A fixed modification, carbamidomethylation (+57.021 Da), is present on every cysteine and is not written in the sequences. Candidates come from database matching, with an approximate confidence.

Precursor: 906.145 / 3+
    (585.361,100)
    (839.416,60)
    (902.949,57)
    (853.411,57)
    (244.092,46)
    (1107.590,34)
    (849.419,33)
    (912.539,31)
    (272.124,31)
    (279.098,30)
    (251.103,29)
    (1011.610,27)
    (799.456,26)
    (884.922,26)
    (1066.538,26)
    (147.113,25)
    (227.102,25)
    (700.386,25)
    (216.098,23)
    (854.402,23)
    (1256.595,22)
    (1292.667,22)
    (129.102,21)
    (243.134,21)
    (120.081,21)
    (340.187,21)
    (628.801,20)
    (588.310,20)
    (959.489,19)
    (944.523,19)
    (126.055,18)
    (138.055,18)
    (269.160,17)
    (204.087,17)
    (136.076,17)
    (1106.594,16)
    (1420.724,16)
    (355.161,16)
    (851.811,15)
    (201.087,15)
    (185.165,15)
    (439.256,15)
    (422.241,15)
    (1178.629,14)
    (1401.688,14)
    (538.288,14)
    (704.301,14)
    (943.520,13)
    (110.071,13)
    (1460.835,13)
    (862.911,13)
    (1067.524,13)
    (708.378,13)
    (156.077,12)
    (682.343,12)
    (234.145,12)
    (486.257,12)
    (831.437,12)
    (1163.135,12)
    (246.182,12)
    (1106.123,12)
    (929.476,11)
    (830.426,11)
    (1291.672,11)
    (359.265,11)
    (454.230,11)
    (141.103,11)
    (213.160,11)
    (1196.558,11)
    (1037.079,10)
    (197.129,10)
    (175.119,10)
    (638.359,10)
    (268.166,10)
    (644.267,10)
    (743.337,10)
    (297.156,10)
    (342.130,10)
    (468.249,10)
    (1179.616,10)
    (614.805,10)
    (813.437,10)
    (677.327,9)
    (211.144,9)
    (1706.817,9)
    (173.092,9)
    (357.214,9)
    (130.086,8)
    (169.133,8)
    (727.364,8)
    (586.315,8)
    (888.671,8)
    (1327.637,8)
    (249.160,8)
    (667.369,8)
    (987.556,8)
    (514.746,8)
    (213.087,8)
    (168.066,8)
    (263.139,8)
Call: DYIDHVERVEPVD[Dehydrated]GVVLVDPELVK
Probability correct: 85%
PTMs: dehydration on D13; Chemical formula: C123H194N30O39; Monoisotopic mass: 2715.4119 Da; Explained intensity: 40%; Bond coverage: 15 of 23; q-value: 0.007; Stretches of unproven order: D1-Y2, D4-H5, E7-R8, V9-E10, V12-V15, P20-E21
Ion assignments: 110.071 immonium H | 129.102 y1-H2O | 130.086 y1-NH3 | 136.076 immonium Y | 147.113 y1 | 246.182 y2 | 251.103 a2 | 279.098 b2 | 340.187 internal-PEL | 342.130 internal-DPE | 359.265 y3 | 439.256 internal-PELV | 514.746 b8++ | 585.361 y5 | 628.801 b10++ | 644.267 b5 | 677.327 b11++ | 700.386 y6 | 743.337 b6 | 799.456 y7 | 853.411 b15++ | 902.949 b16++ | 912.539 y8 | 959.489 b17++ | 987.556 y18++ | 1011.610 y9 | 1037.079 y19++ | 1066.538 b19++ | 1163.135 y21++ | 1256.595 b10 | 1460.835 y14

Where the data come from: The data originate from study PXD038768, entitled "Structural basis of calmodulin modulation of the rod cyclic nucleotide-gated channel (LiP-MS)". The sample comes from Bos taurus. Limited proteolysis coupled to mass spectrometry (LiP-MS) was used to map structural changes in the rod cyclic nucleotide-gated channel when it binds calmodulin, directly in native bovine rod outer segment membranes. Membrane suspensions were incubated with increasing amounts of calmodulin (0-3 ug) and briefly digested with proteinase K (LiP), or mock-treated with water as trypsin-only controls, in quadruplicates. Recorded for this sample: material: rod outer segment membranes. enzyme=trypsin. Fragmentation: HCD; instrument: Orbitrap Exploris 480.